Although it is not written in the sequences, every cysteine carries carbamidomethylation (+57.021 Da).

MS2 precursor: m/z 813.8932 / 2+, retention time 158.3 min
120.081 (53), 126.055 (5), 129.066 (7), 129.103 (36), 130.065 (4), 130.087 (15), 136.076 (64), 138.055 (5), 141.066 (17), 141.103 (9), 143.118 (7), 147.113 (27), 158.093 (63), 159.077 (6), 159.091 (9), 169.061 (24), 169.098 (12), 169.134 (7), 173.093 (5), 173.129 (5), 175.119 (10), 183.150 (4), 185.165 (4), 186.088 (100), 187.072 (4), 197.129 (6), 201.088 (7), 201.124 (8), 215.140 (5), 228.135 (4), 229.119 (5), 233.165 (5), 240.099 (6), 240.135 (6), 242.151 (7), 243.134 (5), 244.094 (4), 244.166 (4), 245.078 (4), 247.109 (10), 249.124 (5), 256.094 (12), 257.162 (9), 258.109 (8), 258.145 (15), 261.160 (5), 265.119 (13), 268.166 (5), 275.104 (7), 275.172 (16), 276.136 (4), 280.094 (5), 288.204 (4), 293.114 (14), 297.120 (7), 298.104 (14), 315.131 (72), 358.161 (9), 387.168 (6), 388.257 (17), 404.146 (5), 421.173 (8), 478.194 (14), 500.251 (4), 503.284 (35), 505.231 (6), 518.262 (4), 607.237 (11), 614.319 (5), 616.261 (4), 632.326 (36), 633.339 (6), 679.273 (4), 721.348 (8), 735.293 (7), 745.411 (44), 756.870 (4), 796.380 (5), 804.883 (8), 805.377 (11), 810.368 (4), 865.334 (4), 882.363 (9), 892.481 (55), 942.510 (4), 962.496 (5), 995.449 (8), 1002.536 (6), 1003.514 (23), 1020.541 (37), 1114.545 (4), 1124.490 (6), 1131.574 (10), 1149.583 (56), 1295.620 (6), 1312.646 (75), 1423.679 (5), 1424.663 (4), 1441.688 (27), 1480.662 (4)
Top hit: NAEYEQFLEDLQK, 0.99
Modifications: none | Error: +8.9 ppm | Matched intensity: 84% | Cleavages seen: 12 of 12 | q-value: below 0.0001
Annotated peaks: 120.081 (immonium F), 129.103 (y1-H2O), 130.087 (y1-NH3), 136.076 (immonium Y), 147.113 (y1), 158.093 (a2), 169.061 (b2-NH3), 173.093 (AE-CO internal), 186.088 (b2), 201.088 (AE internal), 201.124 (DL-CO internal), 215.140 (LE-CO internal), 229.119 (DL internal), 233.165 (FL-CO internal), 240.099 (EQ-H2O internal), 242.151 (LQ internal), 243.134 (LE internal), 245.078 (ED internal), 257.162 (y2-H2O), 258.109 (EQ internal), 258.145 (y2-NH3), 261.160 (FL internal), 265.119 (EY-CO internal), 275.104 (EY-H2O internal), 275.172 (y2), 276.136 (QF internal), 293.114 (EY internal), 297.120 (b3-H2O), 298.104 (b3-NH3), 315.131 (b3), 358.161 (LED internal), 388.257 (y3), 421.173 (YEQ internal), 478.194 (b4), 503.284 (y4), 505.231 (FLED internal), 518.262 (EQFL internal), 607.237 (b5), 614.319 (y5-H2O), 632.326 (y5), 721.348 (y11++), 735.293 (b6), 745.411 (y6), 756.870 (y12++), 804.883 (parent-H2O++), 805.377 (parent-NH3++), 865.334 (b7-NH3), 882.363 (b7), 892.481 (y7), 995.449 (b8), 1002.536 (y8-H2O), 1003.514 (y8-NH3), 1020.541 (y8), 1124.490 (b9), 1131.574 (y9-H2O), 1149.583 (y9), 1295.620 (y10-NH3), 1312.646 (y10), 1423.679 (y11-H2O), 1424.663 (y11-NH3), 1441.688 (y11), 1480.662 (b12)

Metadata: Taxonomy: Bombyx mori. The sample: extract: HILIC glycopeptide enrichment, trypsin in-solution digest. The peptides result from digestion with trypsin. Spectra were recorded on Q Exactive HF using HCD fragmentation.